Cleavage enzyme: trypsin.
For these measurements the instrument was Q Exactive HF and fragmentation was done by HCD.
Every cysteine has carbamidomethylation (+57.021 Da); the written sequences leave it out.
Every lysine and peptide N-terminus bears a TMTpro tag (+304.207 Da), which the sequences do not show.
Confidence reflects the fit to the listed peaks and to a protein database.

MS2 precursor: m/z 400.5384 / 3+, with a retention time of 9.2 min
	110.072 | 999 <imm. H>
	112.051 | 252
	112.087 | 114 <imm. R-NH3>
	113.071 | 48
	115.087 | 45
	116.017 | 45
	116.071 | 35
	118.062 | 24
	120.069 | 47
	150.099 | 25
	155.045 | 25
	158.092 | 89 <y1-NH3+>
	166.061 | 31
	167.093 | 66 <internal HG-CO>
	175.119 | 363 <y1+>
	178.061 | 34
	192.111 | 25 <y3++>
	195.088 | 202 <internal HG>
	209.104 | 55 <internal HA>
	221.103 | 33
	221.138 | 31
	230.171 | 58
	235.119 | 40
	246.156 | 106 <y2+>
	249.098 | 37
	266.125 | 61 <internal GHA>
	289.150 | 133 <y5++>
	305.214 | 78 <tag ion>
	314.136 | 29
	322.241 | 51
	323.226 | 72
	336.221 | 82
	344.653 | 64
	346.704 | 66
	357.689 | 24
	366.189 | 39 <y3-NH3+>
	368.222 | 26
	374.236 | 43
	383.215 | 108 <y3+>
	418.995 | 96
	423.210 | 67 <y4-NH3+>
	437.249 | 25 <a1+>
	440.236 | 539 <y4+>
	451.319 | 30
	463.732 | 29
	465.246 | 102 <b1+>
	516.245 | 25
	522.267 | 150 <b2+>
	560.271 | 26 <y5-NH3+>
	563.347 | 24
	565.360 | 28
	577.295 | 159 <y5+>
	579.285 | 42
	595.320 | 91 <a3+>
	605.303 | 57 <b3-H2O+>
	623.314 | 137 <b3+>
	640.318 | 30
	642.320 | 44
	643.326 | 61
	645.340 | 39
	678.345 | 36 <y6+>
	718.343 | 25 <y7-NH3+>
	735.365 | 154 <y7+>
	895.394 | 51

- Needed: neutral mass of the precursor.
  In daltons, 1198.593, from (m/z − 1.00728) × 3.

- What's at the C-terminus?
  Arginine (R).

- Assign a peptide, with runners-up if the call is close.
  CGTHGHAR
How sure: firm

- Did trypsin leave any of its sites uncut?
  No missed cleavages.

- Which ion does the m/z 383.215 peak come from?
  At m/z 383.215: y3+, corresponding to the last 3 residues (HAR), charge 1+.

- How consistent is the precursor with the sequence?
  With a calculated m/z of 400.5389, the error comes to -1.4 ppm.

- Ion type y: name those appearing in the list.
  y1, y2, y3, y4, y5, y6 and y7.